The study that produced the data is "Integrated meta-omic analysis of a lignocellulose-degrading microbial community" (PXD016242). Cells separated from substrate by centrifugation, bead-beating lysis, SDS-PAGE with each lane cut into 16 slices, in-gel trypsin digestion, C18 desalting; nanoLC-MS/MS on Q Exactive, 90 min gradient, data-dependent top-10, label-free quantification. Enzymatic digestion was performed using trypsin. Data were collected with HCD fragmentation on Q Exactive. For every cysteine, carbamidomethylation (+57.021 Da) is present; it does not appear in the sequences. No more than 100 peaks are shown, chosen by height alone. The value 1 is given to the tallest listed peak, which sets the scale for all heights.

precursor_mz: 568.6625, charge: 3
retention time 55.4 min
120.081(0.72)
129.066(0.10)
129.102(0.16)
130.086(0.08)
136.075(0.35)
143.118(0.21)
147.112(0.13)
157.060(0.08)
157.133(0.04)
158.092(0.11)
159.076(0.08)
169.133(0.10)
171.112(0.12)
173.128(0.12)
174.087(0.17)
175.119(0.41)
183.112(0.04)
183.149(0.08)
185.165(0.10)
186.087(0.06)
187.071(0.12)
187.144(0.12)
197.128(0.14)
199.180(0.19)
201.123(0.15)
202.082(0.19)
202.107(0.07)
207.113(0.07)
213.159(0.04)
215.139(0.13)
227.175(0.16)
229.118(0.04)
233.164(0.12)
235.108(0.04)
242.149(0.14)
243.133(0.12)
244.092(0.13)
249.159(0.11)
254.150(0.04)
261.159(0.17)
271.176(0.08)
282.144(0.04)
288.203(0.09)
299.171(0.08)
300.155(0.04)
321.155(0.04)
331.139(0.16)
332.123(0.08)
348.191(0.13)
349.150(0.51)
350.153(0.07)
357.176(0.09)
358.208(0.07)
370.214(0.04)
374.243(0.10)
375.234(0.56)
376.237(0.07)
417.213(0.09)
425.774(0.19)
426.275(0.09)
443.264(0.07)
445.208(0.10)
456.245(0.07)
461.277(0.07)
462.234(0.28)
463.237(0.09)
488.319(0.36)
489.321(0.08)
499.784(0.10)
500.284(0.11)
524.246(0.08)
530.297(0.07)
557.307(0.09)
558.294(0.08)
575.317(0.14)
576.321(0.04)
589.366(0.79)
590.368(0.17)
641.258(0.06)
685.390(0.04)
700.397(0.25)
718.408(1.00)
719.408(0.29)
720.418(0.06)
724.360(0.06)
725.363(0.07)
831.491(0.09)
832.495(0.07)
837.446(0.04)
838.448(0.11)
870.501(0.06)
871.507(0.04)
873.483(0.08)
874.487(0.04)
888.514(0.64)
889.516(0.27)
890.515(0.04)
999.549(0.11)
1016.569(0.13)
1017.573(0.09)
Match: NSFLLLQGLETLSLR
Conf.: very strong
Elemental formula: C77H130N20O23
Share of listed intensity explained: 79%
Bonds covered: 13 of 14
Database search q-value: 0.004
Source protein: O-acetylhomoserine/O-acetylserine sulfhydrylase (Cthe_1842, A3DGI4)
Location: 280-294
Measured neutral mass: 1702.966 Da
Stretches of unproven order: N1-S2
Peak labels:
120.08	F immonium
143.12	int(GL-CO)
158.09	y1-NH3
171.11	int(GL)
173.13	int(LS-CO)
174.09	a2
175.12	y1
183.11	int(LS-H2O)
186.09	int(QG)
187.14	int(TL-CO)
197.13	int(TL-H2O)
199.18	int(LL-CO)
201.12	int(LS)
202.08	b2
207.11	int(SF-CO)
215.14	int(TL)
227.18	int(LL)
233.16	int(FL-CO)
235.11	int(SF)
242.15	int(LQ)
243.13	int(LE)
261.16	int(FL)
271.18	y2-NH3
282.14	int(GLE-H2O)
288.20	y2
299.17	int(LQG)
300.16	int(GLE)
321.16	a3
331.14	b3-H2O
332.12	b3-NH3
348.19	int(SFL)
349.15	b3
350.15	b3 M+1
358.21	y3-NH3
374.24	int(FLL)
375.23	y3
376.24	y3 M+1
445.21	b4-NH3
461.28	int(SFLL)
462.23	b4
463.24	b4 M+1
488.32	y4
489.32	y4 M+1
499.78	y9-H2O(2+)
500.28	y9-H2O(2+) M+1
557.31	b5-H2O
558.29	b5-NH3
575.32	b5
576.32	b5 M+1
589.37	y5
590.37	y5 M+1
700.40	y6-H2O
718.41	y6
719.41	y6 M+1
720.42	y6 M+2
831.49	y7
832.50	y7 M+1
870.50	y8-H2O
871.51	y8-H2O M+1
873.48	b8
874.49	b8 M+1
888.51	y8
889.52	y8 M+1
890.52	y8 M+2
999.55	y9-NH3
1016.57	y9
1017.57	y9 M+1